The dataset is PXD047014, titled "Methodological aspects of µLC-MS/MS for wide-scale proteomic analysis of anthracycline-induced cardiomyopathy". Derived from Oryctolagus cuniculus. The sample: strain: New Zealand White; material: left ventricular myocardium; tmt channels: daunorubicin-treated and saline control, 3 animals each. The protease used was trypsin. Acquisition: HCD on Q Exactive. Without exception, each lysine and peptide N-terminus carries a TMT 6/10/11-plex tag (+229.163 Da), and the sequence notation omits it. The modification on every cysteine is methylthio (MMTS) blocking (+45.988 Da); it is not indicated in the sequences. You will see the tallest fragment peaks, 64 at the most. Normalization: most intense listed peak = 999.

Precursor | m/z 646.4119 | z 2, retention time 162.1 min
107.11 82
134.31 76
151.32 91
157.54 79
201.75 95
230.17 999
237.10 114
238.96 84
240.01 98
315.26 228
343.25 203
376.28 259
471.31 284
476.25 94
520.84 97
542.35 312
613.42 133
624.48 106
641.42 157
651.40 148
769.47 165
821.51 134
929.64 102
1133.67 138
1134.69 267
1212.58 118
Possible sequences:
- LQAVQFK 99%
Matched intensity: 65%; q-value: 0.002; Protein match: Short-chain specific acyl-CoA dehydrogenase, mitochondrial (ACADS, A0A5F9C8K0); Protein positions: 506-512; Organism: Oryctolagus cuniculus
Peak assignments: {"y1": 376.28, "y3": 651.40, "y5": 821.51, "b1": 343.25, "b2": 471.31, "b3": 542.35, "b4": 641.42, "b5": 769.47, "a1": 315.26, "a4": 613.42, "whole tag": 230.17}